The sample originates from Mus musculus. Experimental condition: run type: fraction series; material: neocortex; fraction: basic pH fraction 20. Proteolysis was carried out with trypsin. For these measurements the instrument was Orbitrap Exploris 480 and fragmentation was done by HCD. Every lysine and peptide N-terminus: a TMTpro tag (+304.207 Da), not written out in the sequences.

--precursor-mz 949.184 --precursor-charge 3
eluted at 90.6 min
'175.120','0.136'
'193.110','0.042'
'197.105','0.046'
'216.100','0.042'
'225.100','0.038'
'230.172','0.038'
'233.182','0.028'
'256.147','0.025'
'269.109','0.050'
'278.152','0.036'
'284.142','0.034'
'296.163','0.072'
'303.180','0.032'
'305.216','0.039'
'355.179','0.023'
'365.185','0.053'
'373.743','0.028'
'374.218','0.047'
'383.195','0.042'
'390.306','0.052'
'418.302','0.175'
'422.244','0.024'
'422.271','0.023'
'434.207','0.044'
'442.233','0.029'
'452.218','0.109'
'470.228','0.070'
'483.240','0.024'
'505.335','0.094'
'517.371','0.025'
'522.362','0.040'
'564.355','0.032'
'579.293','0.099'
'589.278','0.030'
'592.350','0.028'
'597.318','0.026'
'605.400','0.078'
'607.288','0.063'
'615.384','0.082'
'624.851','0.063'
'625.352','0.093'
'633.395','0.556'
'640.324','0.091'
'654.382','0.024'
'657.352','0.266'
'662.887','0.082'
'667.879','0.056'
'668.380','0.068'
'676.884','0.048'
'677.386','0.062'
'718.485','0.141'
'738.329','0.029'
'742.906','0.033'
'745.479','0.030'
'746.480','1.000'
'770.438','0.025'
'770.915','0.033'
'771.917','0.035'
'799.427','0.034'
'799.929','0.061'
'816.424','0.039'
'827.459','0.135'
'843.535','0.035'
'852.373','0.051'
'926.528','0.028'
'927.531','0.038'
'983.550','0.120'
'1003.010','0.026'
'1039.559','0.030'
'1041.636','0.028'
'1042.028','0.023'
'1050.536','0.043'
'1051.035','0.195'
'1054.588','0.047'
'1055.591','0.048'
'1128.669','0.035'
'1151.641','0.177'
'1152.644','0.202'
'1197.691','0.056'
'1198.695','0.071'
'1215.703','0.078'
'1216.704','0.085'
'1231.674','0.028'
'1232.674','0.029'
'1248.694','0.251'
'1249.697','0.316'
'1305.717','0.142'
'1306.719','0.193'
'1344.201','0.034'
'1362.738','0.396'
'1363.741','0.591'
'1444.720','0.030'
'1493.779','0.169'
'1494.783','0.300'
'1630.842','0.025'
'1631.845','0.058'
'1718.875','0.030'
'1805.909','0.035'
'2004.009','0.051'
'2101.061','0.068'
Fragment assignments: 175.12 = y1 +R, 303.18 = y2 +Q, 374.22 = y3 +A, 657.35 = y5 +PW, 770.44 = y6 +L, 827.46 = y7 +G, 926.53 = y8 +V, 983.55 = y9 +G, 1054.59 = y10 +A, 1151.64 = y11 +P, 1248.69 = y12 +P, 624.85 = y12²⁺, 1305.72 = y13 +G, 1362.74 = y14 +G, 1493.78 = y15 +M, 1630.84 = y16 +H, 1050.54 = y21²⁺, 418.30 = b1 +L, 505.34 = b2 +S, 633.40 = b3 +Q, 746.48 = b4 +L, 843.54 = b5 +P, 1041.64 = b7 +PT, 1128.67 = b8 +S, 1215.70 = b9 +S, 676.88 = b10²⁺ +H, 770.92 = b12²⁺ +MG, 799.43 = b13²⁺ +G, 640.32 = y5-NH3, 1231.67 = y12-NH3, 1042.03 = y21-NH3²⁺, 615.38 = b3-H2O, 1197.69 = b9-H2O, 667.88 = b10-H2O²⁺, 390.31 = a1, 605.40 = a3, 718.49 = a4, 197.11 = internal SH-CO, 216.10 = internal SQ, 225.10 = internal SH, 256.15 = internal PW-CO, 269.11 = internal HM, 278.15 = internal PPT-H2O, 284.14 = internal PW, 296.16 = internal PPT, 355.18 = internal PWA, 383.20 = internal PPTS, 422.24 = internal PPAGV, 470.23 = internal PPTSS, 483.24 = internal PWAQ, 607.29 = internal PPTSSH, 305.22 = tag ion, 625.35 = y12²⁺ 13C, 668.38 = b10-H2O²⁺ 13C, 677.39 = b10²⁺ 13C, 799.93 = b13²⁺ 13C, 1055.59 = y10 13C, 1152.64 = y11 13C, 1198.70 = b9-H2O 13C, 1216.70 = b9 13C, 1232.67 = y12-NH3 13C, 1249.70 = y12 13C, 1306.72 = y13 13C, 1363.74 = y14 13C, 1494.78 = y15 13C
Best candidate: LSQLPPTSSHMGGPPAGVGLPWAQR
Posterior probability: 0.99
Modifications: only the fixed ones
Molecular formula: C121[13C]7H202N34[15N]2O35S
Monoisotopic mass: 2844.5030 Da
Explained intensity: 83%
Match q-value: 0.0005
Taxon: Mus musculus
Measured neutral mass: 2844.530 Da
Order taken from the database: P6-T7, P21-W22